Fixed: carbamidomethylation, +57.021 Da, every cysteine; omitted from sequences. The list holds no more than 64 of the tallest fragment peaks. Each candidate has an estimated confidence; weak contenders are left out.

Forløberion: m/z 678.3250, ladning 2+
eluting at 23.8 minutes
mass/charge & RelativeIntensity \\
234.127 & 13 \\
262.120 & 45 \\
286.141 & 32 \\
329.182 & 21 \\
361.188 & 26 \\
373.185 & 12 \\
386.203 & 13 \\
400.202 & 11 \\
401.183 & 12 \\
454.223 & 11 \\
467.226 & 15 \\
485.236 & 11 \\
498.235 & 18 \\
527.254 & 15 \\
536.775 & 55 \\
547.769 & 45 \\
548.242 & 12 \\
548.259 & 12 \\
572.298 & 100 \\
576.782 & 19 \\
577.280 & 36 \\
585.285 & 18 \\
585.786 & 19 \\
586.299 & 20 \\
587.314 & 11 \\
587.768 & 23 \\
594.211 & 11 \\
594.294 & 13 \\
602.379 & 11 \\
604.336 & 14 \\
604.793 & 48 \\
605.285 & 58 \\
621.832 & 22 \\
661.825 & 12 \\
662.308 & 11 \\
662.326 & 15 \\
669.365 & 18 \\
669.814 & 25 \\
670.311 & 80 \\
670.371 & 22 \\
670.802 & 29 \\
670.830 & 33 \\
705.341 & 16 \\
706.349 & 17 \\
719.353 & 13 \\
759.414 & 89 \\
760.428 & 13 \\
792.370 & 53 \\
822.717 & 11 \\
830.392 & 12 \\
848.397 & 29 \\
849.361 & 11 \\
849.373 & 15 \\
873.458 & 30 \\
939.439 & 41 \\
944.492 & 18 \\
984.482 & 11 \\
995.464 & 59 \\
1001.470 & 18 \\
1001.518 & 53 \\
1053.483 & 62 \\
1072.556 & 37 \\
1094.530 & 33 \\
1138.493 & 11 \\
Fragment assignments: 604.336 = y5, 719.353 = y6 +D, 848.397 = y7 +E, 995.464 = y8 +F, 498.235 = y8 2+, 1094.530 = y9 +V, 547.769 = y9 2+, 604.793 = y10 2+ +N, 262.120 = b2 +FN, 361.188 = b3 +V, 1138.493 = b9, 605.285 = b10 2+ +A, 329.182 = y3-H2O, 830.392 = y7-H2O, 234.127 = a2, 669.814 = p-NH3 2+
Proposed sequence: FNVFEDEKEAK (0.99)
Mods: none
Formula: C61H90N14O21
Precursor error: -3.7 ppm
Intensity explained: 28%
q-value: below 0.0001
Neutral mass: 1354.635 Da

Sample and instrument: The specimen is from Flavobacterium sp. F52. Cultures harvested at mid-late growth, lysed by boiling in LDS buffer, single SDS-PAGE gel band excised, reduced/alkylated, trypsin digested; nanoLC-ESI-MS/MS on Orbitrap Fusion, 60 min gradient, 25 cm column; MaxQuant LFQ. Experimental condition: material: whole cells; medium: minimal A medium with glucose. The digestion used trypsin. Instrument used: Orbitrap Fusion.